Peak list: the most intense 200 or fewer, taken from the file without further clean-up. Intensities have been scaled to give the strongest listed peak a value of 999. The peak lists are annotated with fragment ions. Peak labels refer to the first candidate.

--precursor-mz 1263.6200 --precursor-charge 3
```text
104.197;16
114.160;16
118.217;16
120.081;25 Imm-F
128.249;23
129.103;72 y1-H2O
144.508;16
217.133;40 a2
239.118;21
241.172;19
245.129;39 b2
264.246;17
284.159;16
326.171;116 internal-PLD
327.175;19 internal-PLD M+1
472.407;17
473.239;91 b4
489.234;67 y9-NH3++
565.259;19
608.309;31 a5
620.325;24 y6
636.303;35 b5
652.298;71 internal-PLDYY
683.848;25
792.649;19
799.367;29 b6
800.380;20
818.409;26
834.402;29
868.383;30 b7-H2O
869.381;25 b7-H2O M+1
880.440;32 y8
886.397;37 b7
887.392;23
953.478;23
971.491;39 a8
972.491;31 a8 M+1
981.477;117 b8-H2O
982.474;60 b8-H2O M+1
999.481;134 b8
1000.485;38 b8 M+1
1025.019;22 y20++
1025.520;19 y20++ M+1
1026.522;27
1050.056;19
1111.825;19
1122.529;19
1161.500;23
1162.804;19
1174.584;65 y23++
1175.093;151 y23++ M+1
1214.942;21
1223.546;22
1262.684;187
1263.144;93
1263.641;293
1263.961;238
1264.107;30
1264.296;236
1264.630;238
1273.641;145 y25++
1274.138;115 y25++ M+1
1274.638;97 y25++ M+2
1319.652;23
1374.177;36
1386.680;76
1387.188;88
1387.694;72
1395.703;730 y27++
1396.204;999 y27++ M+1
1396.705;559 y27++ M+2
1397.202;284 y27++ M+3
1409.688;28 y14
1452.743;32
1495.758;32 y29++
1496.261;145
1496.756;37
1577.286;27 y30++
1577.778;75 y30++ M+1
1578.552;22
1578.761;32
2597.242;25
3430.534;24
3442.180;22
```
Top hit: FPLDYYSIPFPTPTTPLTGRDGSLASNPYSGDLTK (90%)
Chemical formula: C174H258N40O55; Precursor mass error: -6.3 ppm; Cleavages seen: 12 of 34; Species: Homo sapiens

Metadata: Derived from Homo sapiens. Peptides were produced with trypsin as the protease. Method used for fragmentation: HCD.